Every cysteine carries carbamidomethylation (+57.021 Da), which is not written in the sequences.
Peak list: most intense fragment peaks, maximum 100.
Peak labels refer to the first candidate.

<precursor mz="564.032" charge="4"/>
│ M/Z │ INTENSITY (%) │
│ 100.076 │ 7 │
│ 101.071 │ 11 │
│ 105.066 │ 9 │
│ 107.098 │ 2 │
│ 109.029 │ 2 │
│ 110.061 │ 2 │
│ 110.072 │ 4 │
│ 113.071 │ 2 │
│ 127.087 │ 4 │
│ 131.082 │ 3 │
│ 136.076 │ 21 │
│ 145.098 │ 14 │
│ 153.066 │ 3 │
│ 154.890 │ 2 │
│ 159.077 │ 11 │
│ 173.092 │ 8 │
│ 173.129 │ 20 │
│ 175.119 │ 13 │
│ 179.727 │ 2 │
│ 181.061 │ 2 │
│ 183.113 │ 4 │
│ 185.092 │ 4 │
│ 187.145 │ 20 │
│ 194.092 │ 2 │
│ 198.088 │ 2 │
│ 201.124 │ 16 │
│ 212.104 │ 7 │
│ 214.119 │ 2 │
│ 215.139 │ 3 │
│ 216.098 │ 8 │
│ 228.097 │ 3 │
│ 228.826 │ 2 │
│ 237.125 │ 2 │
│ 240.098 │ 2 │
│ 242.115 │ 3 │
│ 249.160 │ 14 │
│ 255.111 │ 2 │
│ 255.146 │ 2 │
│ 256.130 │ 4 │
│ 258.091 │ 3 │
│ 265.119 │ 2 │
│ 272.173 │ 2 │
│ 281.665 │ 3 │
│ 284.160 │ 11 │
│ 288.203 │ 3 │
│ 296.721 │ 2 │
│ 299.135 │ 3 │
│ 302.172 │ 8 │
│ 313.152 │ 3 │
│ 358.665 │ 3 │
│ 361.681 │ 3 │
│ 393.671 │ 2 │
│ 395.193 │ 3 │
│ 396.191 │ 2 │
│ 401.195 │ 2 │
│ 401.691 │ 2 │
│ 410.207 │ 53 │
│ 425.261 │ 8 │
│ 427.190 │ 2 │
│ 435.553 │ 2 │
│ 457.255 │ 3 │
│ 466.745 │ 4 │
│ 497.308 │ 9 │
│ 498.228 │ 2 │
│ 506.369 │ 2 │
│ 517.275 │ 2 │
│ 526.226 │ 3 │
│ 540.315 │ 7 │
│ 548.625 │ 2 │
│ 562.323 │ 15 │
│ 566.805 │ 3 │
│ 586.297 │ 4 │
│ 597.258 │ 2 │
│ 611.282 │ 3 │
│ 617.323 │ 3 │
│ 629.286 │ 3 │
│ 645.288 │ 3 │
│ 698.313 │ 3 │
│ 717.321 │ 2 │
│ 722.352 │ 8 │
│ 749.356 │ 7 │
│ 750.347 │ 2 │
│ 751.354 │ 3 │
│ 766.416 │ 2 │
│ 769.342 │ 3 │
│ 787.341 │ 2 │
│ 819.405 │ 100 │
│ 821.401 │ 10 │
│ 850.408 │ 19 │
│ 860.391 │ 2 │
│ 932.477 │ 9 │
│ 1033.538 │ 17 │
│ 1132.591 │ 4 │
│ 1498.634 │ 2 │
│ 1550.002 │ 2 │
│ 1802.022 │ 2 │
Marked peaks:
- imm. Q, 101.071
- imm. H, 110.072
- internal TG-CO, 131.082
- a2, 145.098
- internal TG, 159.077
- b2, 173.092
- internal TV-CO, 173.129
- y1, 175.119
- internal TV-H2O, 183.113
- internal TI-CO, 187.145
- internal SQ-H2O, 198.088
- internal TV, 201.124
- internal TI, 215.139
- internal SQ, 216.098
- b3-H2O, 256.130
- internal PC, 258.091
- y4++, 281.665
- internal TVT-H2O, 284.160
- y2, 288.203
- internal TVT, 302.172
- b4-H2O, 313.152
- y5++, 361.681
- y6-NH3++, 401.691
- y6++, 410.207
- y3, 425.261
- y7++, 466.745
- y8++, 517.275
- y4, 562.323
- y9++, 566.805
- y10++, 617.323
- b8-H2O, 629.286
- internal PCHHI, 645.288
- y5, 722.352
- y6, 819.405
- y7, 932.477
- y8, 1033.538
- y9, 1132.591
Putative peptide: ATTGTGTGSASQTVTIPCHHIR (firm)
Modified residues: only the fixed ones; Chemical formula: C92H153N31O33S; Monoisotopic mass: 2252.0968 Da; Cleavages seen: 11 of 21; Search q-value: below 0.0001; Protein match: Woronin body major protein (hex-1, P87252); Taxon: Neurospora crassa; Precursor neutral mass: 2252.099 Da; Order not shown by the fragments: A1-T2, T3-Q12

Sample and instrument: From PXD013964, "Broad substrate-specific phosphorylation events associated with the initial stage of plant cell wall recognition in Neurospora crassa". The biological source of the sample is Neurospora crassa. Conditions of this sample: strain: FGSC 2489; genotype: wild type; medium: Vogel's salts, pre-grown on 2% sucrose; treatment: cellobiose; dose: 0.5%; time: 2 minute. Peptides were generated by digestion with trypsin. Instrument used: Q Exactive.